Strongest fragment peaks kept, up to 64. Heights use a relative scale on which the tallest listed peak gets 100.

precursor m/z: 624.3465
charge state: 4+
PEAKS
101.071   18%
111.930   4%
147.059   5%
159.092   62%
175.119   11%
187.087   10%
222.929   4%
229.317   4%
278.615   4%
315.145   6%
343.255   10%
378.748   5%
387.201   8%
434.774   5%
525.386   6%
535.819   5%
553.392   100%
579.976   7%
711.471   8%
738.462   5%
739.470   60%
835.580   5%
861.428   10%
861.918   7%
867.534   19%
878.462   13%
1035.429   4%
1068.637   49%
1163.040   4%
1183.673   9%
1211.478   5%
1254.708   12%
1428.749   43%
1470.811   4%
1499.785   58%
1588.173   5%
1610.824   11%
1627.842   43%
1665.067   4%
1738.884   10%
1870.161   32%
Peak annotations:
175.12	y1+
387.20	y3+
1068.64	y7+
1183.67	y8+
1254.71	y9+
1428.75	y10+
1499.79	y11+
1627.84	y12+
878.46	y13++
343.26	b1+
553.39	b3+
739.47	b4+
867.53	b5+
1610.82	y12-NH3+
1738.88	y13-NH3+
315.15	int. WQ
101.07	Q immonium
159.09	W immonium
Sequences that fit:
- (tmt)-LPLWQQAC(pam)ADPNK(tmt)IPDR: 0.99
Modifications: a TMT 6/10/11-plex tag on the N-terminus, propionamide on C8 and a TMT 6/10/11-plex tag on K13; Chemical formula: C106[13C]8H182N28[15N]2O30S; Monoisotopic mass: 2493.3568 Da; Error: +0.0 ppm; Matched intensity: 78%; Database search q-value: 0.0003; Protein's organism: Mus musculus; Measured neutral mass: 2493.357 Da; Order not fixed by the main ion series: P2-L3, P11-I14, P15-D16

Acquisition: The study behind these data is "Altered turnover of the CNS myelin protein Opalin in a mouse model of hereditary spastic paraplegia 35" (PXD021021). The sample was obtained from Mus musculus. Experimental condition: material: brain myelin; mixed conditions: wild type and FA2H knockout at 6, 13 and 17 months. For digestion, trypsin was used. Acquired on LTQ Orbitrap Velos. Where isotope peaks gave a fragment's charge, it was converted to its singly charged m/z.